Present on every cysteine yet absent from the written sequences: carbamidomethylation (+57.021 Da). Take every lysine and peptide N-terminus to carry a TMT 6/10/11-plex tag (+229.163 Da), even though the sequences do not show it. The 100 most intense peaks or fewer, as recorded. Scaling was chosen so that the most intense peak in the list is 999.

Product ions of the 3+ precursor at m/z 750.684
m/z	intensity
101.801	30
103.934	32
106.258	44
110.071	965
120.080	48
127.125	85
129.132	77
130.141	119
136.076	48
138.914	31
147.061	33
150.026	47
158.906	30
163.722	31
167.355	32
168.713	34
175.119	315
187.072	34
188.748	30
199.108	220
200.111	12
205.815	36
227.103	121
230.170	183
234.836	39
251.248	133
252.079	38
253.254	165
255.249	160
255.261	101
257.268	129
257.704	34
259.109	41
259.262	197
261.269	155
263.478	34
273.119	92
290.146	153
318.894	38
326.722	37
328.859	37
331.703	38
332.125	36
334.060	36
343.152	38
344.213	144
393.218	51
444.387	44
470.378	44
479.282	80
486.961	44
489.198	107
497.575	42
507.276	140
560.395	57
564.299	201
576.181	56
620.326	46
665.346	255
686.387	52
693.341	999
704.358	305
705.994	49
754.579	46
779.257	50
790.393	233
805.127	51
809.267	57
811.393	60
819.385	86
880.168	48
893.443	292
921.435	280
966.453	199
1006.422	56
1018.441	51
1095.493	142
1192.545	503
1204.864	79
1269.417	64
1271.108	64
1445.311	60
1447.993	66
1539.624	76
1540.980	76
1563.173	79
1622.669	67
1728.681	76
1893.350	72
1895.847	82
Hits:
1. NYGEPMHPEFDALTEDR (prob. 99%)
PTMs: only the fixed ones
Calculated mass: 2249.0262 Da
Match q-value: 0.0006
Stretches of unproven order: A12-E15
Assigned peaks:
- 110.071: Imm-H
- 120.080: Imm-F
- 127.125: reporter ion
- 129.132: reporter ion
- 130.141: reporter ion
- 136.076: Imm-Y
- 175.119: y1
- 187.072: GE internal
- 199.108: EP-CO internal
- 200.111: EP-CO internal 13C
- 227.103: EP internal
- 230.170: tag ion
- 273.119: y2-NH3
- 290.146: y2
- 344.213: b1
- 479.282: a2
- 489.198: PEFD internal
- 507.276: b2
- 564.299: b3
- 665.346: a4
- 693.341: b4
- 704.358: y6
- 790.393: b5
- 819.385: y7
- 893.443: a6
- 921.435: b6
- 966.453: y8
- 1095.493: y9
- 1192.545: y10

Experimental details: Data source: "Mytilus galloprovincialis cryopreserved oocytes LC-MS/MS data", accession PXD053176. Sample species: Mytilus galloprovincialis. The sample: material: oocytes; multiplexed conditions: seawater control, DMSO 1.5 M, ethylene glycol 1.5 M, each cryoprotectant with flash freezing or monitored slow freezing; fraction: 2. The sample was digested using trypsin. MS/MS acquired on LTQ Orbitrap Elite.